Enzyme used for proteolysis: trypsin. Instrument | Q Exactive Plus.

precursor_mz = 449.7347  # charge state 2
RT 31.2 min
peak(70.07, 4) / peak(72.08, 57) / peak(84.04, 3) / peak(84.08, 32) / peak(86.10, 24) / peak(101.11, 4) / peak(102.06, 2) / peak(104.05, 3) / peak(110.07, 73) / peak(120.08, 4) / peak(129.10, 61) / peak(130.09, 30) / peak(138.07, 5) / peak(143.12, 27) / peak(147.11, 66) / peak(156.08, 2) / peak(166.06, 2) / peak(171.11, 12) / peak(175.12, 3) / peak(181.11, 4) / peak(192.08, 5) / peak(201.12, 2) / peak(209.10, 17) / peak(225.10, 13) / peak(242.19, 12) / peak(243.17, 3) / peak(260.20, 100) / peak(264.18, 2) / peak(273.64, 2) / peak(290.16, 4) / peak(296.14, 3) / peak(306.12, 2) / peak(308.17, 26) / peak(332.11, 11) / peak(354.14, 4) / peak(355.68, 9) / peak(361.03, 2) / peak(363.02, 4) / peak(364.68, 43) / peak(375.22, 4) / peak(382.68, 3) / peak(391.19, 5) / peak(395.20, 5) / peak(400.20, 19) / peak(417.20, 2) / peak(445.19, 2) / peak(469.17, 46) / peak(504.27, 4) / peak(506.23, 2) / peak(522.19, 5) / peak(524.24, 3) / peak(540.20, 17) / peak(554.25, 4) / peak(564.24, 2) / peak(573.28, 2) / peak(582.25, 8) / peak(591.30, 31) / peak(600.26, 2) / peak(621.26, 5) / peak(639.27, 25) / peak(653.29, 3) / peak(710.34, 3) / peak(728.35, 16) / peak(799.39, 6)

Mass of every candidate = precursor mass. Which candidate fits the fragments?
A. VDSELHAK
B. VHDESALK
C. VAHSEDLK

It's C: VAHSEDLK.

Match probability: 99%
Peak labels:
72.08  imm(V)
84.04  imm(E-18)
84.08  imm(K-17)
86.10  imm(L/I)
101.11  imm(K)
102.06  imm(E)
110.07  imm(H)
129.10  y1-18
130.09  y1-17
143.12  a2
147.11  y1
171.11  b2
181.11  int(AH-28)
209.10  int(AH)
225.10  int(HS)
242.19  y2-18
243.17  y2-17
260.20  y2
290.16  b3-18
296.14  int(AHS)
308.17  b3
332.11  int(SED)
354.14  int(HSE)
355.68  y6-18(2+)
364.68  y6(2+)
375.22  y3
391.19  y7-18(2+)
395.20  b4
400.20  y7(2+)
445.19  int(SEDL)
469.17  int(HSED)
504.27  y4
506.23  b5-18
524.24  b5
573.28  y5-18
591.30  y5
621.26  b6-18
639.27  b6
710.34  y6-18
728.35  y6
799.39  y7